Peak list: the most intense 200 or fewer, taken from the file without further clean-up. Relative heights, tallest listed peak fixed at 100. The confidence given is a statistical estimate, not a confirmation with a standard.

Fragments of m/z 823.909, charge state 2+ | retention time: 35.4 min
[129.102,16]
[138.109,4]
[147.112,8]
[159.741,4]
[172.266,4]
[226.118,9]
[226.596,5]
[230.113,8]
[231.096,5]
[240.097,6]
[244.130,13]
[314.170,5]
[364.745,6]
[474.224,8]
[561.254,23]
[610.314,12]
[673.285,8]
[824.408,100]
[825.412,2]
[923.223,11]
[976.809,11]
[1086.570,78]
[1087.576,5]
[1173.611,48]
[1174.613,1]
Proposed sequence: TEDKSPEAITADLEK [90%]
PTMs: none
Chemical formula: C69H115N17O29
Calculated monoisotopic mass: 1645.8047 Da
Explained intensity: 53%
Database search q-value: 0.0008
Source protein: Nascent polypeptide-associated complex subunit alpha (EGD2, Q5ANP2)
Species: Candida albicans
Residues the ladder does not order: T1-E2, D3-K4, P6-E14
Peaks accounted for: 147.112 = y(1) | 1086.570 = y(10) | 1173.611 = y(11) | 231.096 = b(2) | 474.224 = b(4) | 561.254 = b(5) | 129.102 = y(1)-H2O | 244.130 = internal DK | 314.170 = internal EAI | 1087.576 = y(10) isotope | 1174.613 = y(11) isotope

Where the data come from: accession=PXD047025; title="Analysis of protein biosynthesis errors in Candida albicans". The sample under study is from Candida albicans. Sample conditions: strain: T0; genotype: wild type; material: cells; medium: YPD; time: exponential phase (OD 1.0-1.5). The digestion used trypsin. Instrument = Q Exactive.